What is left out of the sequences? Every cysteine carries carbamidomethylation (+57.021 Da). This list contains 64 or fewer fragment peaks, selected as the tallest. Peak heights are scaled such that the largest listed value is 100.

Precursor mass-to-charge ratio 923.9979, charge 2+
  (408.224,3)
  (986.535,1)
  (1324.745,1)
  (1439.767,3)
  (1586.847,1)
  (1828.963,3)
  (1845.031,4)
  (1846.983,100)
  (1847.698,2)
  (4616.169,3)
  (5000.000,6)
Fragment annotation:
y3	408.224
b11	1324.745
b12	1439.767
b13	1586.847
p	1846.983
Possible peptides:
  FIQNIRPDNILDFNK (prob. 60%)
Precursor neutral mass: 1845.981 Da

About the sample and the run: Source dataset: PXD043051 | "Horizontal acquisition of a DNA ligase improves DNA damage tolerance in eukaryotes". Origin (species): Adineta vaga. Sample conditions: material: whole animal soluble protein extract. Proteins were cut into peptides with trypsin. Which instrument? timsTOF Pro.